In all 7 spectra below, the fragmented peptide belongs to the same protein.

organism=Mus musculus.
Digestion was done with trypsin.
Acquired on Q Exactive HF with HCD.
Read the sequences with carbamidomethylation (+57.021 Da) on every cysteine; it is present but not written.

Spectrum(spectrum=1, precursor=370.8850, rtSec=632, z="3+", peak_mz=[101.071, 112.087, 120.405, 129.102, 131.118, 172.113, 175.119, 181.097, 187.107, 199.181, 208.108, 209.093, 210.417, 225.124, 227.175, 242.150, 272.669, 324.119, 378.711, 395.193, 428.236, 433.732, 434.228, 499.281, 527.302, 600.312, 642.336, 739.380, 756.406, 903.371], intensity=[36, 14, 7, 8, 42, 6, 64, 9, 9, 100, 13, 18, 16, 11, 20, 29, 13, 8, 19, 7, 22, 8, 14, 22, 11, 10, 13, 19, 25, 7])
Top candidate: ILQPDVNRR (99%)
Fragment matches: imm Q = 101.071; imm R-NH3 = 112.087; y1 = 175.119; a2 = 199.181; b2 = 227.175; internal-LQ = 242.150; y4++ = 272.669; y6++ = 378.711; y3-NH3 = 428.236; y7-H2O++ = 433.732; y7-NH3++ = 434.228; y8++ = 499.281; y4-NH3 = 527.302; y5-NH3 = 642.336; y6-NH3 = 739.380; y6 = 756.406

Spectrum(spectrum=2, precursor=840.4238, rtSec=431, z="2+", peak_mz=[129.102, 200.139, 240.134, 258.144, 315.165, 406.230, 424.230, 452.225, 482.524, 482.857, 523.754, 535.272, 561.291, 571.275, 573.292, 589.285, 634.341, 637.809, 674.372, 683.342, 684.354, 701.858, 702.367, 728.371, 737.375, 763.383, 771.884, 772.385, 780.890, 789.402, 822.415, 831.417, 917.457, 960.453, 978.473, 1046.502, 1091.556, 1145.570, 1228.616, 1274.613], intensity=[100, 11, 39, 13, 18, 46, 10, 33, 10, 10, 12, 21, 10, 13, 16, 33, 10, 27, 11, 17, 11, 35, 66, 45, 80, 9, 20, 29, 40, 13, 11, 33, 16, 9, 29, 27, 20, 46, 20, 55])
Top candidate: AKDHHISGAEVEKAST (99%)
Fragment matches: b2 = 200.139; internal-EK-H2O = 240.134; internal-EK = 258.144; b3 = 315.165; y4 = 406.230; a4 = 424.230; b4 = 452.225; b10++ = 523.754; y5 = 535.272; a5 = 561.291; b5-H2O = 571.275; b11++ = 573.292; b5 = 589.285; y6 = 634.341; b12++ = 637.809; a6 = 674.372; y13++ = 683.342; b6-H2O = 684.354; b13++ = 701.858; b6 = 702.367; b14-H2O++ = 728.371; b14++ = 737.375; y7 = 763.383; b15-H2O++ = 771.884; b15-H2O++ iso1 = 772.385; b15++ = 780.890; b7 = 789.402; precursor-H2O++ = 831.417; b9 = 917.457; y10 = 978.473; b10 = 1046.502; y11 = 1091.556; b11 = 1145.570; y12 = 1228.616; b12 = 1274.613

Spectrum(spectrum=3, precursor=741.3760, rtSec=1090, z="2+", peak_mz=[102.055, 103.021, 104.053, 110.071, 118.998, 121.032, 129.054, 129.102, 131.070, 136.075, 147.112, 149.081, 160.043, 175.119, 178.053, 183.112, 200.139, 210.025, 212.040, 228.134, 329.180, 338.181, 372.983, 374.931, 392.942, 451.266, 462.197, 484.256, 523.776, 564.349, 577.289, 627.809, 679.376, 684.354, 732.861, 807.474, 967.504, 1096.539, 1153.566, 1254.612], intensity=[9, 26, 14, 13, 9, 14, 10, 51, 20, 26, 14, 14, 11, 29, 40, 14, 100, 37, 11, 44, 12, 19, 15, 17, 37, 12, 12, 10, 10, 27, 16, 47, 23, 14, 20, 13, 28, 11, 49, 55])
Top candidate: NLTGECKDLIYR (99%)
Fragment matches: imm E = 102.055; imm Y = 136.075; y1 = 175.119; a2 = 200.139; b2 = 228.134; b3 = 329.180; y2 = 338.181; y3 = 451.266; y7++ = 484.256; y4 = 564.349; y9++ = 577.289; y10++ = 627.809; y5 = 679.376; y11++ = 684.354; precursor-NH3++ = 732.861; y6 = 807.474; y7 = 967.504; y8 = 1096.539; y9 = 1153.566; y10 = 1254.612

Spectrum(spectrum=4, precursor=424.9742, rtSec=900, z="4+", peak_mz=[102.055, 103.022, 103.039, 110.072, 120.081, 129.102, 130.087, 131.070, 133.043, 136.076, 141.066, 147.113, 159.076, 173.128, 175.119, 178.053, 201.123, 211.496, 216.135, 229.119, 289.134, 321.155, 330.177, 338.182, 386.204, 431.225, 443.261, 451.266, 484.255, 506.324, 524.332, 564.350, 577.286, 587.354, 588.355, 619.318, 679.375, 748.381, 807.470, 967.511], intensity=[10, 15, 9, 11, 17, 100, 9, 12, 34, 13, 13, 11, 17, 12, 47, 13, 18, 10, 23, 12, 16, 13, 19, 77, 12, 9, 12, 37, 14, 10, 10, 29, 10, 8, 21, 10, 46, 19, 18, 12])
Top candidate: SKNLTGECKDLIYR (99%)
Fragment matches: imm E = 102.055; imm C(cam) = 133.043; imm Y = 136.076; internal-TG-H2O = 141.066; internal-TG = 159.076; y1 = 175.119; internal-DL-CO = 201.123; b2 = 216.135; internal-DL = 229.119; internal-CK = 289.134; y2-NH3 = 321.155; b3 = 330.177; y2 = 338.182; internal-NLTG = 386.204; b4 = 443.261; y3 = 451.266; y7++ = 484.255; y4 = 564.350; y9++ = 577.286; y5 = 679.375; y6 = 807.470

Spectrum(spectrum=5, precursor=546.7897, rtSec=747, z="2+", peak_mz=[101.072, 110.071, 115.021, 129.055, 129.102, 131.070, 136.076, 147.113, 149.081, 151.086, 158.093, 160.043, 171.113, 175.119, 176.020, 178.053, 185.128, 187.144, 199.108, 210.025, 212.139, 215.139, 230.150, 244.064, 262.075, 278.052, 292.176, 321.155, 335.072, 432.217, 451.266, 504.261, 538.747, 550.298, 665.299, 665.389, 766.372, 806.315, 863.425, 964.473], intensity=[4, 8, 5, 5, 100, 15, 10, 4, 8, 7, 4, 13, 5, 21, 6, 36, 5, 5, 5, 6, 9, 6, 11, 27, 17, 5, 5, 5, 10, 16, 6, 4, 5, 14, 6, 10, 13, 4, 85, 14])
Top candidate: KTPTDFVER (99%)
Fragment matches: y1-NH3 = 158.093; y1 = 175.119; b2-H2O = 212.139; b2 = 230.150; y7++ = 432.217; y4 = 550.298; y6 = 766.372; y7 = 863.425; y8 = 964.473

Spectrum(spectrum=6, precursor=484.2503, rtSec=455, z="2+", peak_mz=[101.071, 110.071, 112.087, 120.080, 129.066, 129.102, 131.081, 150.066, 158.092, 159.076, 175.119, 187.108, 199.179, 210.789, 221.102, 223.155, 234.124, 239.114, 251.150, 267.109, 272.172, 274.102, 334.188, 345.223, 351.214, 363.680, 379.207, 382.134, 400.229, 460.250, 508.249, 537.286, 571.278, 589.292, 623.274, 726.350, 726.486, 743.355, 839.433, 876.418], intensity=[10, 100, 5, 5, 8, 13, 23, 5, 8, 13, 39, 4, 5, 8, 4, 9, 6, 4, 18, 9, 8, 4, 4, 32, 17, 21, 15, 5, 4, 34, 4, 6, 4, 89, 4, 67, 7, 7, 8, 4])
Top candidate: GALHEDVAR (99%)
Fragment matches: a2 = 101.071; imm H = 110.071; imm R-NH3 = 112.087; b2 = 129.066; y1-NH3 = 158.092; y1 = 175.119; internal-LH-CO = 223.155; internal-HE-CO = 239.114; internal-LH = 251.150; internal-HE = 267.109; y3 = 345.223; a4 = 351.214; y6++ = 363.680; b4 = 379.207; internal-HED = 382.134; y4 = 460.250; b5 = 508.249; y5-H2O = 571.278; y5 = 589.292; b6 = 623.274; y6 = 726.350; y7 = 839.433

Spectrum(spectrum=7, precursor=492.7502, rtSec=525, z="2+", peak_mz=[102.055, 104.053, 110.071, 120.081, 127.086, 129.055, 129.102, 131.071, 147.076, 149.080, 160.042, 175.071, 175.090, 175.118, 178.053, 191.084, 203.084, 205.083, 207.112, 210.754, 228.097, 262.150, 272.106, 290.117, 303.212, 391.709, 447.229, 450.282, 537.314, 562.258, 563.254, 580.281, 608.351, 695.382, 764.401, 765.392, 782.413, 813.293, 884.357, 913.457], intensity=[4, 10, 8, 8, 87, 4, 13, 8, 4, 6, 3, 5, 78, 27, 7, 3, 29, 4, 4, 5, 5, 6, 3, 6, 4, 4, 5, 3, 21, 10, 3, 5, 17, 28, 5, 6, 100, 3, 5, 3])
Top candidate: AMSSASFKR (99%)
Fragment matches: imm M = 104.053; imm F = 120.081; internal-SS-CO = 147.076; internal-SS = 175.071; a2 = 175.090; y1 = 175.118; b2 = 203.084; b3-H2O = 272.106; b3 = 290.117; y2 = 303.212; y7++ = 391.709; y3 = 450.282; y4 = 537.314; y5 = 608.351; y6 = 695.382; y7-H2O = 764.401; y7-NH3 = 765.392; y7 = 782.413; y8 = 913.457

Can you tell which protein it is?
Testis-specific serine/threonine-protein kinase 2 (Tssk2, O54863).

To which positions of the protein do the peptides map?
KTPTDFVER (47-55), GALHEDVAR (106-114), SKNLTGECKDLIYR (238-251), NLTGECKDLIYR (240-251), ILQPDVNRR (252-260), AMSSASFKR (279-287), AKDHHISGAEVEKAST (343-358).

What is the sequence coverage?
66 of 358 residues (18%).